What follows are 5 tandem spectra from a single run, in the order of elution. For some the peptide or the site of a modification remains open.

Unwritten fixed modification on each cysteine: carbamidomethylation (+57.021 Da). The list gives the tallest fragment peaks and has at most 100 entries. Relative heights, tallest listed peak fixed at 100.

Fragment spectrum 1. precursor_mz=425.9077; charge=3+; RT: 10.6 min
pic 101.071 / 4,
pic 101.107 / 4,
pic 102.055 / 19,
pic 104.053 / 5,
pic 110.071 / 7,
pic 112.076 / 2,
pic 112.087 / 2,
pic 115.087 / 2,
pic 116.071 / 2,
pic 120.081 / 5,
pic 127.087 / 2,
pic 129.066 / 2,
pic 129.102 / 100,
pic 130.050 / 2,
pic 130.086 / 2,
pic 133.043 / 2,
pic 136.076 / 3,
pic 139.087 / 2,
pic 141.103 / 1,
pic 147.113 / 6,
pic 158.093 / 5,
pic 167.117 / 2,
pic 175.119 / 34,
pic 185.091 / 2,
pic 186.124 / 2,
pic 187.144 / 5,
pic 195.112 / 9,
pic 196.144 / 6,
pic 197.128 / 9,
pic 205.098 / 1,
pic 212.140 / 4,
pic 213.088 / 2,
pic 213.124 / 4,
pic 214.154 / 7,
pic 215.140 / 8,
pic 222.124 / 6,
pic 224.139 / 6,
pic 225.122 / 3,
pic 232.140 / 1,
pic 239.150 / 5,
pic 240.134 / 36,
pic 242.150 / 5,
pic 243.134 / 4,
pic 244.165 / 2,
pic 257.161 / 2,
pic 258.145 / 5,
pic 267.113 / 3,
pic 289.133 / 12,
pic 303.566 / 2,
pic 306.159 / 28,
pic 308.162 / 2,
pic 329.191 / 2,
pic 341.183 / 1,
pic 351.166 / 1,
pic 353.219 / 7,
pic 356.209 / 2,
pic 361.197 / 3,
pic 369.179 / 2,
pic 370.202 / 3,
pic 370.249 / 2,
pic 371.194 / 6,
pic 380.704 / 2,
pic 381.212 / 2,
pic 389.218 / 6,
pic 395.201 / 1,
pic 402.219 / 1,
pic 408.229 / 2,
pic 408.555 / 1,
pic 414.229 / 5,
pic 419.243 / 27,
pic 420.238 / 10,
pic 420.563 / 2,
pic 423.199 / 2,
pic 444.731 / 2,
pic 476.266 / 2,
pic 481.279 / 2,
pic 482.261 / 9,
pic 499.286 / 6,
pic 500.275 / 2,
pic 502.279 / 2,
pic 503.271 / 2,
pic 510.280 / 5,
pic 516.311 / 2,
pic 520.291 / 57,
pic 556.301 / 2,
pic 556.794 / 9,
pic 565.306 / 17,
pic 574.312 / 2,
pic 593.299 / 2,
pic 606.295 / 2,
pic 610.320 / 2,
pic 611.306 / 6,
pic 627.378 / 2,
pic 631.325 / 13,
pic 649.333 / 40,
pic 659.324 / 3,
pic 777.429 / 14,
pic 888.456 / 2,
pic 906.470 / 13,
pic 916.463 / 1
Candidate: KQLEKETLMR [99%]
Calculated mass: 1274.7017 Da
Matched intensity: 63%
Ions assigned: 101.071 -> immonium Q | 101.107 -> a1 | 102.055 -> immonium E | 104.053 -> immonium M | 112.087 -> immonium R-17 | 120.081 -> b2-18(2+) | 158.093 -> y1-17 | 175.119 -> y1 | 187.144 -> internal TL-28 | 197.128 -> internal TL-18 | 214.154 -> internal QL-28 | 215.140 -> internal TL | 225.122 -> internal LE-18 | 239.150 -> b2-18 | 240.134 -> b2-17 | 242.150 -> internal QL | 243.134 -> internal LE | 257.161 -> b2 | 258.145 -> internal EK | 289.133 -> y2-17 | 306.159 -> y2 | 353.219 -> b3-17 | 370.202 -> b6-17(2+) | 370.249 -> b3 | 371.194 -> internal QLE | 380.704 -> y6-17(2+) | 389.218 -> y6(2+) | 402.219 -> y3-17 | 419.243 -> y3 | 444.731 -> y7-18(2+) | 481.279 -> b4-18 | 482.261 -> b4-17 | 499.286 -> b4 | 502.279 -> y4-18 | 510.280 -> y8(2+) | 520.291 -> y4 | 565.306 -> y9-18(2+) | 574.312 -> y9(2+) | 627.378 -> b5 | 631.325 -> y5-18 | 649.333 -> y5 | 777.429 -> y6 | 888.456 -> y7-18 | 906.470 -> y7

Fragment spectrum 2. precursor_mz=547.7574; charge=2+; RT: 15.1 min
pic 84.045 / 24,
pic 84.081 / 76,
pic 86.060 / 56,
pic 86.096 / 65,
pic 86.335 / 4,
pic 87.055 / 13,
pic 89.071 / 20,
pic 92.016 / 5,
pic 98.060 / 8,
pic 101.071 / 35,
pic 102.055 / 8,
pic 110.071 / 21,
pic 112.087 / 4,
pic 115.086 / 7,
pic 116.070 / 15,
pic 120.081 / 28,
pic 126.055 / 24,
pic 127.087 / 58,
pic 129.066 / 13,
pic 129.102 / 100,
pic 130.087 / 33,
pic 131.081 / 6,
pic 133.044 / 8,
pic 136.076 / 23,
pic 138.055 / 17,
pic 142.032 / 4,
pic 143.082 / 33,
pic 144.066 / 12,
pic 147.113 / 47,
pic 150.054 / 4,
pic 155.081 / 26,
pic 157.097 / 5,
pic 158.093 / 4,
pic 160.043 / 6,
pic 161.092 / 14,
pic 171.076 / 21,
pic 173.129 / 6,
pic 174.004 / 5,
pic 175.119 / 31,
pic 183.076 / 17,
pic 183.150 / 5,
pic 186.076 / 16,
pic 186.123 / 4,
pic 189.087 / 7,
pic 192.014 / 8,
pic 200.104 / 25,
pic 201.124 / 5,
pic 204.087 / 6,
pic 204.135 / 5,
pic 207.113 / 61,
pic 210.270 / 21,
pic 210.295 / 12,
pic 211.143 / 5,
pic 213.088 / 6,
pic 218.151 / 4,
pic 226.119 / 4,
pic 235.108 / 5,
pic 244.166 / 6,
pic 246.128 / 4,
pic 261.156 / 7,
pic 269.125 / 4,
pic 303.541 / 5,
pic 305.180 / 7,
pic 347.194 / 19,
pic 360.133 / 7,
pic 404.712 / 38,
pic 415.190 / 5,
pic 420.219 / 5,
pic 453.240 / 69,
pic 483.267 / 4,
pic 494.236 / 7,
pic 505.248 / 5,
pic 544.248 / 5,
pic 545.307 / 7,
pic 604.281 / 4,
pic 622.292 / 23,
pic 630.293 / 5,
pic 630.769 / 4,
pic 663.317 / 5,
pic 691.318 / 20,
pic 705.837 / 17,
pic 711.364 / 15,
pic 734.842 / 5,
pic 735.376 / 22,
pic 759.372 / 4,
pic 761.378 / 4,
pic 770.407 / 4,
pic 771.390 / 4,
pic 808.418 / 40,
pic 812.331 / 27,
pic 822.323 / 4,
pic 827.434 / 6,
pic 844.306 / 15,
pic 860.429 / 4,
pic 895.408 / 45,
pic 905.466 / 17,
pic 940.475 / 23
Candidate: AQCIQSMTR [80%]; other [20%]
Ions assigned: 84.045 -> immonium Q-17 | 86.096 -> immonium L/I | 101.071 -> immonium Q | 112.087 -> immonium R-17 | 133.044 -> immonium C(cam) | 158.093 -> y1-17 | 175.119 -> y1 | 183.076 -> b2-17 | 200.104 -> b2 | 360.133 -> b3 | 494.236 -> y4 | 604.281 -> y5-18 | 622.292 -> y5 | 735.376 -> y6 | 895.408 -> y7

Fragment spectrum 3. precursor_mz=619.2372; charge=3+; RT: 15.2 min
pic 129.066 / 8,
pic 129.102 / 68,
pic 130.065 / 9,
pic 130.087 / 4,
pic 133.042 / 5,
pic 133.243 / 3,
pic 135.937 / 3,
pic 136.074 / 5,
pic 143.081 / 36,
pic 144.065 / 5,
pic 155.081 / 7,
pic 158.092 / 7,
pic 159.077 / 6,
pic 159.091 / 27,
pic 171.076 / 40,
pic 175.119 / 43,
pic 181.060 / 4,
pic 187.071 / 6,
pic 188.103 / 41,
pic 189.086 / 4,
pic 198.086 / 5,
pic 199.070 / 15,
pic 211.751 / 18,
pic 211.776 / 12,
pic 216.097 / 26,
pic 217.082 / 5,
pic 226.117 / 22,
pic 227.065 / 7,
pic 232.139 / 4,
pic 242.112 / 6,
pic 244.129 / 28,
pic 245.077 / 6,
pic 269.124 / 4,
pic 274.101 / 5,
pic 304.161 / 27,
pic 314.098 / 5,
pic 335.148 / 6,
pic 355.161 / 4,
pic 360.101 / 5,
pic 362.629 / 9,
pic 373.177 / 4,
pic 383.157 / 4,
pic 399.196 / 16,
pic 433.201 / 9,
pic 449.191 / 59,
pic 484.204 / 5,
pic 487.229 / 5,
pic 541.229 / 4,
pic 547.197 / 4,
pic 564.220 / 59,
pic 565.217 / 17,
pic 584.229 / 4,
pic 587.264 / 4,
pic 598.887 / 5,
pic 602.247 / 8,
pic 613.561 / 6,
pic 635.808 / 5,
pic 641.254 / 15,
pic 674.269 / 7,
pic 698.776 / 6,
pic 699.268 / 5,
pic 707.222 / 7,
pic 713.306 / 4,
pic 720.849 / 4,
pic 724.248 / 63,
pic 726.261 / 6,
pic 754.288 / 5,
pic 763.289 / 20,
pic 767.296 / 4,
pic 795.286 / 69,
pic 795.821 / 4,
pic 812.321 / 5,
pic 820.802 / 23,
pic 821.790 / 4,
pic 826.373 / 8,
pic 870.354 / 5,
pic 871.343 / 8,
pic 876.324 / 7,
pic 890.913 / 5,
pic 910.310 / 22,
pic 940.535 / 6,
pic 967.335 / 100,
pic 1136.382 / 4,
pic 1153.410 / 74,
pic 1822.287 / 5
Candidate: NTDEDKWGDACDNCR [99%]
Calculated mass: 1854.6897 Da
Matched intensity: 64%
Ions assigned: 133.042 -> immonium C(cam) | 158.092 -> y1-17 | 159.077 -> internal DA-28 | 159.091 -> immonium W | 175.119 -> y1 | 187.071 -> internal DA | 188.103 -> a2 | 189.086 -> internal TD-28 | 198.086 -> b2-18 | 199.070 -> b2-17 | 216.097 -> b2 | 217.082 -> internal TD | 227.065 -> internal DE-18 | 244.129 -> internal DK | 245.077 -> internal DE | 274.101 -> y4-17(2+) | 314.098 -> b3-17 | 335.148 -> y2 | 360.101 -> internal DED | 362.629 -> y5(2+) | 449.191 -> y3 | 487.229 -> internal DKWG | 547.197 -> y4-17 | 564.220 -> y4 | 613.561 -> parent-17(3+) | 641.254 -> y10(2+) | 698.776 -> y11(2+) | 707.222 -> y5-17 | 724.248 -> y5 | 754.288 -> y12-18(2+) | 763.289 -> y12(2+) | 795.286 -> y6 | 820.802 -> y13(2+) | 910.310 -> y7 | 967.335 -> y8 | 1136.382 -> y9-17 | 1153.410 -> y9

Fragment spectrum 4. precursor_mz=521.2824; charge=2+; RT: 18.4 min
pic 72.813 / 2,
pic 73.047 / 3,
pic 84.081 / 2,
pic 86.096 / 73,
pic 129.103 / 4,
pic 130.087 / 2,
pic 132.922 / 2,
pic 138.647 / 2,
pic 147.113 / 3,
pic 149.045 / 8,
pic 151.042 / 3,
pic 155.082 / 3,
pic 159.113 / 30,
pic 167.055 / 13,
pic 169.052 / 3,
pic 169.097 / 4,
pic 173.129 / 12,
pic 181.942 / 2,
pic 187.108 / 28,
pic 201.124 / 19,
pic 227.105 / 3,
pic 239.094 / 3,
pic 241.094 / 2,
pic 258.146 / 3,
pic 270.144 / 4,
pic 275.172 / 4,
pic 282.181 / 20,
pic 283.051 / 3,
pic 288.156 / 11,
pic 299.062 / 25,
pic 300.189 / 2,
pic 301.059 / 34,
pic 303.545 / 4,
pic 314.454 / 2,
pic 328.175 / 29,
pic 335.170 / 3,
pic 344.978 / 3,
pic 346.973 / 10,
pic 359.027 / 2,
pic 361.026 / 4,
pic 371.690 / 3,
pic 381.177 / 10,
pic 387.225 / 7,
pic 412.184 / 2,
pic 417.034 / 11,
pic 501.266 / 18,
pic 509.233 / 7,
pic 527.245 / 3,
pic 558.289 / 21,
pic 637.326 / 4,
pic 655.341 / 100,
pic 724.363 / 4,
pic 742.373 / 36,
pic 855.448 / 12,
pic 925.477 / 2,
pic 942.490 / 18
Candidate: VSLSPGPEQK [99%]
Calculated mass: 1040.5502 Da
Matched intensity: 75%
Ions assigned: 84.081 -> immonium K-17 | 86.096 -> immonium L/I | 129.103 -> y1-18 | 130.087 -> y1-17 | 147.113 -> y1 | 155.082 -> internal PG | 159.113 -> a2 | 169.097 -> b2-18 | 173.129 -> internal SL-28 | 187.108 -> b2 | 201.124 -> internal SL | 227.105 -> internal PE | 258.146 -> y2-17 | 270.144 -> internal SLS-18 | 275.172 -> y2 | 282.181 -> b3-18 | 288.156 -> internal SLS | 300.189 -> b3 | 328.175 -> y6(2+) | 371.690 -> y7(2+) | 381.177 -> internal PGPE | 387.225 -> b4 | 412.184 -> internal GPEQ | 501.266 -> y4 | 509.233 -> internal PGPEQ | 558.289 -> y5 | 637.326 -> y6-18 | 655.341 -> y6 | 724.363 -> y7-18 | 742.373 -> y7 | 942.490 -> y9

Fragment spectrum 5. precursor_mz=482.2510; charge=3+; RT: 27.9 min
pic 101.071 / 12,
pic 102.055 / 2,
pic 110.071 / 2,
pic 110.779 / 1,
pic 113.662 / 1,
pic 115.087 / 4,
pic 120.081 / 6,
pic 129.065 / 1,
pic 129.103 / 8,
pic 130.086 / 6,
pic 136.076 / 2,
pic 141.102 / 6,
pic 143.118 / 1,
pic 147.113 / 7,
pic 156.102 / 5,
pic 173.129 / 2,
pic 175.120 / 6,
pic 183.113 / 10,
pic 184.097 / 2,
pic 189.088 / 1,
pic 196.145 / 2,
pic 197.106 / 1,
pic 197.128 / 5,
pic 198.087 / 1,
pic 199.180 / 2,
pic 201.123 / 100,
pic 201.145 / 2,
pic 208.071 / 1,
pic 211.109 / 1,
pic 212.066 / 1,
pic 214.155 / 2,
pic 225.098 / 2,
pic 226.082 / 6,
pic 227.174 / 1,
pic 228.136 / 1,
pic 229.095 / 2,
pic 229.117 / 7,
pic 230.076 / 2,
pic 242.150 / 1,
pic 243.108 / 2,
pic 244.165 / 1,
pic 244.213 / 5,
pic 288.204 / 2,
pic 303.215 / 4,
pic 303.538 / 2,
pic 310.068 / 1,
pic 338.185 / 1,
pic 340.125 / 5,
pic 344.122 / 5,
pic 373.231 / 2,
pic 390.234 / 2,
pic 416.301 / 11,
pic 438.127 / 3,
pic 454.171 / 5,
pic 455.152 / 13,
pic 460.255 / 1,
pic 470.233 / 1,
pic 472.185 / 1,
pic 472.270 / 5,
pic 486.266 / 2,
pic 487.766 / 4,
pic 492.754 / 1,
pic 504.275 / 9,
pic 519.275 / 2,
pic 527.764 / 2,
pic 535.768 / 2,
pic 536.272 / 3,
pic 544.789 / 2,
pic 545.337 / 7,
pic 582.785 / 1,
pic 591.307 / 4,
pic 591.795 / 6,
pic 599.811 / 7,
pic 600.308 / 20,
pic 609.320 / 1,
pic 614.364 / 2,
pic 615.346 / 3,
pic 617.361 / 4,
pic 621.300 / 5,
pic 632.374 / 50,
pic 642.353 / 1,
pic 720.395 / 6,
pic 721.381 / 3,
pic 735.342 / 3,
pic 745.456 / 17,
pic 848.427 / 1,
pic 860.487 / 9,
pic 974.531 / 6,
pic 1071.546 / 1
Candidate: none found

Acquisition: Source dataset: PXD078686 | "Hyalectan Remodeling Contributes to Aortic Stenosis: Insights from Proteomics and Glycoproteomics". Sampled organism(s): Homo sapiens. Experimental condition: material: aortic valve leaflet; extract: 4 M guanidine hydrochloride extract (core matrisome), deglycosylated. Digestion enzyme: trypsin. Instrument: Q Exactive HF (fragmentation by HCD).